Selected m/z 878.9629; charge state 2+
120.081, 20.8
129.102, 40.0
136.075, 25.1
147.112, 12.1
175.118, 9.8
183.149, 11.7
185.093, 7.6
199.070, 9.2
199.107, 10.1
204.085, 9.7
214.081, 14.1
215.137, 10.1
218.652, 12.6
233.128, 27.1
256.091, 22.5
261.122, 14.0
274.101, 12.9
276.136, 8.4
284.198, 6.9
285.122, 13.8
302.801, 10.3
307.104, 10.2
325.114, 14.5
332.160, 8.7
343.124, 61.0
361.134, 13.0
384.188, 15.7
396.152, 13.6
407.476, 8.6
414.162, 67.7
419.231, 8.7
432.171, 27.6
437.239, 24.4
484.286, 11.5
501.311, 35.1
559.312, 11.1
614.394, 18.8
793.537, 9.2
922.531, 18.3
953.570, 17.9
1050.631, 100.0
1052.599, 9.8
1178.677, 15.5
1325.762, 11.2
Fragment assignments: 147.112 is y1 +K, 501.311 is y4 +PTR, 614.394 is y5 +I, 953.570 is y8 +PIE, 1050.631 is y9 +P, 1178.677 is y10 +Q, 1325.762 is y11 +F, 274.101 is b3 +[Acetyl]-SSG, 361.134 is b4 +S, 432.171 is b5 +A, 129.102 is y1-H2O, 484.286 is y4-NH3, 199.070 is b2-H2O, 256.091 is b3-H2O, 343.124 is b4-H2O, 414.162 is b5-H2O, 199.107 is internal-PT, 437.239 is internal-PPIE, 120.081 is Imm-F
ID: [Acetyl]-SSGSAFQPPIEIPTRK (secure)
Modifications: acetylation on the N-terminus
Elemental formula: C78H125N21O25
Monoisotopic mass: 1755.9155 Da
Share of listed intensity explained: 63%
Cleavages seen: 9 of 15
Precursor neutral mass: 1755.911 Da

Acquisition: Sample conditions: material: conidial surface peptides (trypsin shaving); medium: potato dextrose agar. The peptides result from digestion with trypsin. Acquired on Q Exactive HF.